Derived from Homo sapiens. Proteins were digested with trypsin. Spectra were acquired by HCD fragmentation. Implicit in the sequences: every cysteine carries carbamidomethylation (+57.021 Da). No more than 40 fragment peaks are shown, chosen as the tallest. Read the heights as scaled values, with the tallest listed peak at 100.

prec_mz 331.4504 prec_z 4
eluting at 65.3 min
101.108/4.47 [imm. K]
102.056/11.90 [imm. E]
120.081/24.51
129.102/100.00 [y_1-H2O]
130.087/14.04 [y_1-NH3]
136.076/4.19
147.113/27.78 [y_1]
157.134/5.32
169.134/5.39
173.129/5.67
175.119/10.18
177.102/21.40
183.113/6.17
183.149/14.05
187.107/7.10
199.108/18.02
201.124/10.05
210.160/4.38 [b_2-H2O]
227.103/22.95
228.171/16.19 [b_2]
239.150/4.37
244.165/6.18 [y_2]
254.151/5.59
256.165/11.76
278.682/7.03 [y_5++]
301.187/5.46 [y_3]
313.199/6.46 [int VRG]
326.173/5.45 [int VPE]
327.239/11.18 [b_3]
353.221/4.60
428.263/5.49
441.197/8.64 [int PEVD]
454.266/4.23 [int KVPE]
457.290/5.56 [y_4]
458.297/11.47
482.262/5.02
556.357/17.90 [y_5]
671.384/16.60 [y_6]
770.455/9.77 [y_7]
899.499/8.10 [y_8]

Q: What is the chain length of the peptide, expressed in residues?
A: It contains 12 residues.

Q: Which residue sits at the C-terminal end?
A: K = lysine.

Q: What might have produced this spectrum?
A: VKVPEVDVRGPK
Certainty: near certain, 99%

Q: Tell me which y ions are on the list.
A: y1, y2, y3, y4, y5, y6, y7 and y8.

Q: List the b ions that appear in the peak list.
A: b2 and b3.